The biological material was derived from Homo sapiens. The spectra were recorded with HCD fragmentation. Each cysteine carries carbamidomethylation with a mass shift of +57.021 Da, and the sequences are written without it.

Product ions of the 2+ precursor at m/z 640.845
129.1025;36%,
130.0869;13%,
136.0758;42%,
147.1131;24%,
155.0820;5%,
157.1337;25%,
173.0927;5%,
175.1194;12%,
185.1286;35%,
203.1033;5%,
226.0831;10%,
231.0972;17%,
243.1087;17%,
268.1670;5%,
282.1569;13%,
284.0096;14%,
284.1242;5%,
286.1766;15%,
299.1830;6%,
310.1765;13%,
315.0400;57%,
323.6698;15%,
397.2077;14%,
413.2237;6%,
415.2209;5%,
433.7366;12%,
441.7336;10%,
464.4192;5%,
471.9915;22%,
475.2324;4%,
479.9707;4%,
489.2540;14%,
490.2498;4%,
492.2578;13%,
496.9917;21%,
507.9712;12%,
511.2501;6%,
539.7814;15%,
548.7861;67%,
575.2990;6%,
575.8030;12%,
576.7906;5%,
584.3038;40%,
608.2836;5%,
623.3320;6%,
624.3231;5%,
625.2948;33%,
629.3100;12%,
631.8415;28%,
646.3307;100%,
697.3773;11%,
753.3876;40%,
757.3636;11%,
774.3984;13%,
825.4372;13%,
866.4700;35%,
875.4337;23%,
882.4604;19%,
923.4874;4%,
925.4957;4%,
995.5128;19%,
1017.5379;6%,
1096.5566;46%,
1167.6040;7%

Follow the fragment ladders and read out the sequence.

The neutral mass of the precursor (m/z 640.845, 2+) is 1279.675 Da.

y ladder as read from the C-terminus, with water plus a proton (19.018) as the base:
y1 147.1131: +128.0953 = K
y2 310.1765: +163.0634 = Y
y3 397.2077: +87.0312 = S
y4 511.2501: +114.0424 = N
y5 625.2948: +114.0447 = N
y6 753.3876: +128.0928 = K
y7 866.4700: +113.0824 = L/I
y8 995.5128: +129.0428 = E
y9 1096.5566: +101.0438 = T
y10 1167.6040: +71.0474 = A
What is left from the last y ion to MH+: 113.08 = L/I

Take a proton (1.007) as the start and read the b series from the N-terminus:
b2 185.1286: +184.1213 = a gap that may be A + L/I (this step gives no order)
b3 286.1766: +101.0480 = T
b4 415.2209: +129.0443 = E

The matched sequence, IATELKNNSYK, has a theoretical mass of 1279.677 Da. Note that the steps do not separate L from I.

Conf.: 99%
Ion assignments: y1-18 at 129.1025; y1-17 at 130.0869; immonium Y at 136.0758; y1 at 147.1131; int(AT-18) at 155.0820; a2 at 157.1337; int(AT) at 173.0927; b2 at 185.1286; int(TE-28) at 203.1033; int(TE) at 231.0972; b3-18 at 268.1670; b3 at 286.1766; y2 at 310.1765; y3 at 397.2077; b4 at 415.2209; y7^2 at 433.7366; y8-18^2 at 489.2540; y4 at 511.2501; y9-18^2 at 539.7814; y9^2 at 548.7861; y10-18^2 at 575.2990; y10^2 at 584.3038; y5 at 625.2948; prec-18^2 at 631.8415; y6 at 753.3876; y7 at 866.4700; y8 at 995.5128; y9 at 1096.5566; y10 at 1167.6040